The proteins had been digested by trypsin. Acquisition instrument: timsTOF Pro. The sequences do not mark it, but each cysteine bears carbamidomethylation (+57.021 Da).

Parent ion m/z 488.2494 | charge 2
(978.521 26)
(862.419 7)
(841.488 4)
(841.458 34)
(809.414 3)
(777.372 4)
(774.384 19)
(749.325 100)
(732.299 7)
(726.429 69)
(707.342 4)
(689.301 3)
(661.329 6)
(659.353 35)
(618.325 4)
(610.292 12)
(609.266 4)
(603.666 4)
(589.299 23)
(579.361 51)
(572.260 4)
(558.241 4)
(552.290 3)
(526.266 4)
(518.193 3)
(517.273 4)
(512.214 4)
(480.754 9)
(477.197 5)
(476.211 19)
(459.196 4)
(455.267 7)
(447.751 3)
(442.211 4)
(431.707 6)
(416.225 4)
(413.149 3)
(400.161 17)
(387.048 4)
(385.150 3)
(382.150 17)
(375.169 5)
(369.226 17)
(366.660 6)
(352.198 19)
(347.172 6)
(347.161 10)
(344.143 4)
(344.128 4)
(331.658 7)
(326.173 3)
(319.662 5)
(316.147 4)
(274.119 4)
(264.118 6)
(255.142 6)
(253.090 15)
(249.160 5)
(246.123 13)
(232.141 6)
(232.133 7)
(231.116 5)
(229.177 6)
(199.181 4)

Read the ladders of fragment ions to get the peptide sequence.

Charge 2+ and m/z 488.2494 put the neutral mass of the precursor at 974.484 Da.

y series, read from the C-terminus, beginning at water plus a proton (19.018):
y2 232.141: +213.123 = a gap (could be G + R, or N + V, in either order)
y3 347.172: +115.031 = D
y4 476.211: +129.039 = E
y5 589.299: +113.088 = L/I
y6 749.325: +160.026 = C(+57.02)
y7 862.419: +113.094 = L/I
Taking the last y ion from MH+ leaves 113.07 = L/I

Together the steps give LLCLED<213.123>, with each open stretch written as its mass. L is written for L/I.

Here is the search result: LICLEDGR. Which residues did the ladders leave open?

Gap 213.123 -> GR (213.123)
Whole peptide: calculated 974.486 Da, measured 974.484.

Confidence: confident, 99%
Ions assigned: 749.33 -> y6 | 589.30 -> y5 | 476.21 -> y4 | 862.42 -> y7 | 732.30 -> y6-NH3 | 366.66 -> y6-NH3(2+) | 232.14 -> y2 | 431.71 -> y7(2+) | 347.17 -> y3 | 375.17 -> y6(2+) | 572.26 -> y5-NH3 | 199.18 -> a2 | 518.19 -> internal-CLED